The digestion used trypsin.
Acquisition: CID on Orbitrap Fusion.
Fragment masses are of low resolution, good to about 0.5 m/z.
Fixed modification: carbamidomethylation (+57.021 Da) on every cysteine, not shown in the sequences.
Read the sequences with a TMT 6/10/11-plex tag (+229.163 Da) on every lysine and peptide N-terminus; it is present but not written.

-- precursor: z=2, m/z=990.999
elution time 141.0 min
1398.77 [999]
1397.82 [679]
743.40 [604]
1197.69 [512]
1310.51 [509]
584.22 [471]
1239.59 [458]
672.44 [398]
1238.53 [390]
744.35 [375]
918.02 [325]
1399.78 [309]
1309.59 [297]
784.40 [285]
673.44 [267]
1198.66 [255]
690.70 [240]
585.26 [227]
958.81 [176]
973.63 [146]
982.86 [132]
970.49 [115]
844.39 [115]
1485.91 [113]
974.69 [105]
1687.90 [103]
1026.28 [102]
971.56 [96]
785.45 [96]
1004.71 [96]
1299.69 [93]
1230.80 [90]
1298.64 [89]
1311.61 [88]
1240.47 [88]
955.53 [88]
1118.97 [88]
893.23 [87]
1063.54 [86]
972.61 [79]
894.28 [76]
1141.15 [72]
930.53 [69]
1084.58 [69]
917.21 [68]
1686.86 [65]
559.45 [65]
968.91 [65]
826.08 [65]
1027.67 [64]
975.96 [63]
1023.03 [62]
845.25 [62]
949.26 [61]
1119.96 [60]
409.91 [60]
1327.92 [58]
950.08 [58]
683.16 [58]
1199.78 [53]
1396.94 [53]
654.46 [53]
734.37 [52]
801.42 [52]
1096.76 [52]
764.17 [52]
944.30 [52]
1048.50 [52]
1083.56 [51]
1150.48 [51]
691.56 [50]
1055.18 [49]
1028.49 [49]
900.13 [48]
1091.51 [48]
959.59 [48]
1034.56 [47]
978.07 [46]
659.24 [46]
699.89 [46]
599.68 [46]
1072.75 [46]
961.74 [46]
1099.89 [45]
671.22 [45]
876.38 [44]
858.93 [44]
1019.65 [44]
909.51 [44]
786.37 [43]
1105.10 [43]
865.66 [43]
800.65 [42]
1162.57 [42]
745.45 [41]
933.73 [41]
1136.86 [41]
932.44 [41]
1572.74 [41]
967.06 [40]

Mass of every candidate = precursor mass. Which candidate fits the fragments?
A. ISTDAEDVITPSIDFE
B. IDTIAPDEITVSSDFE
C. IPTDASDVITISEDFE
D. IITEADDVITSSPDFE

Candidate B.

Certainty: almost certain, 99%
Fragment annotation: {"b11": 1397.82, "b5": 743.40, "b9": 1197.69, "y5": 584.22, "b4": 672.44, "y11": 1238.53, "b5 isotope": 744.35, "y12": 1309.59, "y7": 784.40, "b9 isotope": 1198.66, "y5 isotope": 585.26, "y7 isotope": 785.45, "b10": 1298.64, "b7": 955.53, "b8": 1084.58, "b14": 1686.86, "b3": 559.45, "y6": 683.16, "b4-H2O": 654.46}